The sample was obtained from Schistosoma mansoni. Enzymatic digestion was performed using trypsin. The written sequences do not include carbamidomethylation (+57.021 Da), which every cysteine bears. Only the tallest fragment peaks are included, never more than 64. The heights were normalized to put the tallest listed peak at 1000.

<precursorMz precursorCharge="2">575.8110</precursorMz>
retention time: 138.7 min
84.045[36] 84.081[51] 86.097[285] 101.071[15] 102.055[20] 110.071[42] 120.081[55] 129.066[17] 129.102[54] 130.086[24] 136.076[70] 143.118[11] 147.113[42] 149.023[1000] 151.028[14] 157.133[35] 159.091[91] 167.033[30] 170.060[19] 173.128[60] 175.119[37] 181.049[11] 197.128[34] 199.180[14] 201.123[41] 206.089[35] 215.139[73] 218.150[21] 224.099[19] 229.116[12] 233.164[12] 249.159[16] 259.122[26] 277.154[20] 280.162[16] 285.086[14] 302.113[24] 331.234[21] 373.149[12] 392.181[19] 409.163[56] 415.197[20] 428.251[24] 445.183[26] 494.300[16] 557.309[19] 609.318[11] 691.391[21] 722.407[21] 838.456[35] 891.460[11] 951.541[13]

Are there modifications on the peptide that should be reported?
No, none to report.

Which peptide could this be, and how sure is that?
1. EIWDLYLAK | very high

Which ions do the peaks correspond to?
immonium L/I 86.097 | immonium W 159.091 | a2 215.139 | immonium Y 136.076 | y1-H2O 129.102 | immonium K-NH3 84.081 | y1 147.113 | y2-NH3 201.123 | immonium E-H2O 84.045 | y1-NH3 130.086 | y3 331.234 | y6 722.407 | y2 218.150 | internal IWD 415.197 | a1 102.055 | internal DLY 392.181 | y4 494.300 | y7-NH3 891.460

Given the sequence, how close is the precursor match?
Calculation gives m/z 575.8108, hence an error of +0.4 ppm.

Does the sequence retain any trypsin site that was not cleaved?
None were missed.